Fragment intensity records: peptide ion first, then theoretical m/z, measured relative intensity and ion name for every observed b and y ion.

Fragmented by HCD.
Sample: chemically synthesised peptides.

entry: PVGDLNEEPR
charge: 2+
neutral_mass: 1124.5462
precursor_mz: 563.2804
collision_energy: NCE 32
ions:
  - [175.12, 6, "y1+"]
  - [197.13, 35, "b2+"]
  - [254.15, 7, "b3+"]
  - [272.17, 39, "y2+"]
  - [369.18, 16, "b4+"]
  - [401.21, 7, "y3+"]
  - [482.26, 3, "b5+"]
  - [514.75, 3, "y9++"]
  - [530.26, 7, "y4+"]
  - [596.30, 2, "b6+"]
  - [644.30, 16, "y5+"]
  - [725.35, 2, "b7+"]
  - [757.38, 21, "y6+"]
  - [854.39, 3, "b8+"]
  - [872.41, 7, "y7+"]
  - [929.43, 100, "y8+"]
  - [1028.50, 26, "y9+"]

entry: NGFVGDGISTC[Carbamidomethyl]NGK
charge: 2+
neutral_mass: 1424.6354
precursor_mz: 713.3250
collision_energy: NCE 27
ions:
  - [147.11, 2, "y1+"]
  - [172.07, 14, "b2+"]
  - [204.13, 2, "y2+"]
  - [318.18, 4, "y3+"]
  - [319.14, 86, "b3+"]
  - [418.21, 12, "b4+"]
  - [478.21, 5, "y4+"]
  - [504.72, 1, "y10++"]
  - [554.26, 5, "y11++"]
  - [579.26, 9, "y5+"]
  - [590.26, 3, "b6+"]
  - [627.79, 4, "y12++"]
  - [647.28, 2, "b7+"]
  - [666.29, 38, "y6+"]
  - [760.36, 4, "b8+"]
  - [779.37, 5, "y7+"]
  - [836.39, 24, "y8+"]
  - [951.42, 13, "y9+"]
  - [1008.44, 100, "y10+"]
  - [1107.51, 54, "y11+"]
  - [1254.58, 4, "y12+"]

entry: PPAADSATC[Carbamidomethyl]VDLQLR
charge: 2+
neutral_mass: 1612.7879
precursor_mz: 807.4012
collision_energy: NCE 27
ions:
  - [175.12, 12, "y1+"]
  - [195.11, 8, "b2+"]
  - [266.15, 13, "b3+"]
  - [288.20, 2, "y2+"]
  - [337.19, 13, "b4+"]
  - [416.26, 3, "y3+"]
  - [452.21, 42, "b5+"]
  - [529.35, 60, "y4+"]
  - [539.25, 5, "b6+"]
  - [610.28, 9, "b7+"]
  - [644.37, 11, "y5+"]
  - [710.35, 3, "y13++"]
  - [711.33, 6, "b8+"]
  - [743.44, 7, "y6+"]
  - [758.87, 100, "y14++"]
  - [871.36, 2, "b9+"]
  - [903.47, 14, "y7+"]
  - [970.43, 6, "b10+"]
  - [1004.52, 28, "y8+"]
  - [1075.56, 18, "y9+"]
  - [1085.46, 47, "b11+"]
  - [1162.59, 42, "y10+"]
  - [1277.62, 18, "y11+"]
  - [1326.60, 3, "b13+"]
  - [1348.65, 15, "y12+"]
  - [1419.69, 12, "y13+"]
  - [1516.74, 8, "y14+"]

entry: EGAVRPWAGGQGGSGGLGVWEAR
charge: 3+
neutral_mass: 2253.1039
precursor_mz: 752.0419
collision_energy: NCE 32
ions:
  - [175.12, 19, "y1+"]
  - [187.07, 6, "b2+"]
  - [246.16, 32, "y2+"]
  - [258.11, 6, "b3+"]
  - [357.18, 2, "b4+"]
  - [375.20, 14, "y3+"]
  - [491.25, 3, "b10++"]
  - [513.28, 23, "b5+"]
  - [555.28, 3, "b11++"]
  - [561.28, 49, "y4+"]
  - [583.79, 5, "b12++"]
  - [610.33, 3, "b6+"]
  - [612.30, 3, "b13++"]
  - [655.82, 2, "b14++"]
  - [660.35, 16, "y5+"]
  - [712.84, 6, "b16++"]
  - [717.37, 100, "y6+"]
  - [796.41, 10, "b7+"]
  - [830.45, 14, "y7+"]
  - [867.45, 17, "b8+"]
  - [887.47, 26, "y8+"]
  - [924.47, 14, "b9+"]
  - [940.46, 3, "b20++"]
  - [944.49, 47, "y9+"]
  - [949.47, 9, "y19++"]
  - [981.49, 19, "b10+"]
  - [999.01, 6, "y20++"]
  - [1031.53, 18, "y10+"]
  - [1034.53, 4, "y21++"]
  - [1088.55, 21, "y11+"]
  - [1109.55, 16, "b11+"]
  - [1145.57, 36, "y12+"]
  - [1166.57, 7, "b12+"]
  - [1223.59, 4, "b13+"]
  - [1310.62, 2, "b14+"]
  - [1424.67, 5, "b16+"]

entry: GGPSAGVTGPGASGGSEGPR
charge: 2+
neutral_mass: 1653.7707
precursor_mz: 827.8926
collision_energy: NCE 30
ions:
  - [175.12, 4, "y1+"]
  - [212.10, 4, "b3+"]
  - [272.17, 4, "y2+"]
  - [299.14, 8, "b4+"]
  - [329.19, 16, "y3+"]
  - [370.17, 11, "b5+"]
  - [427.19, 16, "b6+"]
  - [486.23, 6, "y11++"]
  - [514.74, 5, "y12++"]
  - [526.26, 12, "b7+"]
  - [565.27, 3, "y13++"]
  - [627.31, 11, "b8+"]
  - [659.31, 9, "y7+"]
  - [684.33, 6, "b9+"]
  - [746.34, 15, "y8+"]
  - [770.87, 28, "y18++"]
  - [817.38, 5, "y9+"]
  - [874.40, 4, "y10+"]
  - [971.45, 49, "y11+"]
  - [1028.48, 75, "y12+"]
  - [1129.52, 100, "y13+"]
  - [1228.59, 13, "y14+"]
  - [1285.61, 38, "y15+"]
  - [1356.65, 7, "y16+"]
  - [1443.68, 5, "y17+"]

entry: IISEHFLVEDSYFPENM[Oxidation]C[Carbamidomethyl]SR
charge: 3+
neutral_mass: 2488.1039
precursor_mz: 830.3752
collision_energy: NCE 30
ions:
  - [175.12, 3, "y1+"]
  - [227.18, 6, "b2+"]
  - [422.18, 3, "y3+"]
  - [455.18, 72, "y7++"]
  - [528.72, 23, "y8++"]
  - [580.31, 4, "b5+"]
  - [635.82, 3, "b11++"]
  - [683.26, 10, "y5+"]
  - [812.30, 7, "y6+"]
  - [840.46, 12, "b7+"]
  - [909.36, 100, "y7+"]
  - [939.53, 17, "b8+"]
  - [1056.42, 17, "y8+"]
  - [1068.57, 7, "b9+"]
  - [1183.60, 8, "b10+"]
  - [1270.63, 13, "b11+"]
  - [1433.69, 6, "b12+"]
  - [1580.76, 2, "b13+"]

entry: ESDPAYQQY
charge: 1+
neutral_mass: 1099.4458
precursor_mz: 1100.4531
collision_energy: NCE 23
ions:
  - [182.08, 4, "y1+"]
  - [310.14, 13, "y2+"]
  - [332.11, 1, "b3+"]
  - [429.16, 1, "b4+"]
  - [438.20, 54, "y3+"]
  - [500.20, 11, "b5+"]
  - [601.26, 28, "y4+"]
  - [663.26, 51, "b6+"]
  - [672.30, 2, "y5+"]
  - [769.35, 100, "y6+"]
  - [791.32, 96, "b7+"]
  - [884.38, 17, "y7+"]
  - [919.38, 75, "b8+"]
  - [971.41, 1, "y8+"]

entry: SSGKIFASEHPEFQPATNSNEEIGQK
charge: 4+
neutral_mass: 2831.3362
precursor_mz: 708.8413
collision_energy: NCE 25
ions:
  - [147.11, 4, "y1+"]
  - [275.17, 1, "y2+"]
  - [332.19, 14, "y3+"]
  - [346.19, 1, "b7++"]
  - [360.19, 2, "b4+"]
  - [409.21, 1, "y7++"]
  - [445.28, 7, "y4+"]
  - [452.72, 1, "y8++"]
  - [473.27, 3, "b5+"]
  - [509.74, 4, "y9++"]
  - [515.92, 16, "b14+++"]
  - [522.76, 5, "b10++"]
  - [548.27, 5, "b15+++"]
  - [560.27, 5, "y10++"]
  - [571.95, 2, "b16+++"]
  - [574.32, 8, "y5+"]
  - [605.63, 11, "b17+++"]
  - [620.34, 1, "b6+"]
  - [635.81, 13, "b12++"]
  - [644.31, 7, "y12++"]
  - [672.65, 8, "b19+++"]
  - [703.36, 12, "y6+"]
  - [709.34, 96, "b13++"]
  - [753.68, 3, "b21+++"]
  - [773.37, 100, "b14++"]
  - [796.70, 2, "b22+++"]
  - [817.41, 13, "y7+"]
  - [821.90, 1, "b15++"]
  - [857.42, 18, "b16++"]
  - [896.08, 1, "b25+++"]
  - [904.44, 14, "y8+"]
  - [907.45, 2, "b9+"]
  - [907.94, 6, "b17++"]
  - [964.96, 2, "b18++"]
  - [1018.48, 14, "y9+"]
  - [1044.51, 3, "b10+"]
  - [1119.53, 17, "y10+"]
  - [1190.56, 1, "y11+"]
  - [1270.61, 1, "b12+"]
  - [1287.62, 1, "y12+"]

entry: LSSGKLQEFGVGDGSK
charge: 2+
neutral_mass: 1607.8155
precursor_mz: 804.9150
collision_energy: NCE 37
ions:
  - [147.11, 30, "y1+"]
  - [201.12, 15, "b2+"]
  - [234.14, 20, "y2+"]
  - [291.17, 93, "y3+"]
  - [345.18, 6, "b4+"]
  - [406.19, 22, "y4+"]
  - [463.21, 100, "y5+"]
  - [473.27, 23, "b5+"]
  - [562.28, 25, "y6+"]
  - [586.36, 24, "b6+"]
  - [619.30, 69, "y7+"]
  - [632.83, 5, "y12++"]
  - [661.34, 6, "y13++"]
  - [704.86, 4, "y14++"]
  - [714.41, 5, "b7+"]
  - [748.37, 16, "y15++"]
  - [766.37, 53, "y8+"]
  - [843.46, 6, "b8+"]
  - [895.42, 39, "y9+"]
  - [1023.47, 27, "y10+"]
  - [1047.55, 3, "b10+"]
  - [1136.56, 37, "y11+"]
  - [1264.65, 4, "y12+"]
  - [1321.67, 4, "y13+"]
  - [1408.71, 4, "y14+"]

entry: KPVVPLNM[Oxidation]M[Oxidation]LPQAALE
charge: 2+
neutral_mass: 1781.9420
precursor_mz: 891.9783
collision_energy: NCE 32
ions:
  - [148.06, 12, "y1+"]
  - [226.15, 8, "b2+"]
  - [261.14, 32, "y2+"]
  - [325.22, 19, "b3+"]
  - [332.18, 2, "y3+"]
  - [403.22, 5, "y4+"]
  - [424.29, 100, "b4+"]
  - [448.26, 7, "b8++"]
  - [521.77, 17, "b9++"]
  - [578.32, 25, "b10++"]
  - [626.84, 9, "b11++"]
  - [628.33, 51, "y6+"]
  - [634.43, 8, "b6+"]
  - [690.87, 22, "b12++"]
  - [726.39, 53, "b13++"]
  - [741.41, 4, "y7+"]
  - [761.91, 36, "b14++"]
  - [818.45, 4, "b15++"]
  - [895.51, 4, "b8+"]
  - [1042.54, 10, "b9+"]
  - [1155.63, 71, "b10+"]
  - [1252.68, 2, "b11+"]
  - [1359.66, 5, "y12+"]
  - [1380.74, 7, "b12+"]
  - [1451.77, 4, "b13+"]
  - [1522.81, 6, "b14+"]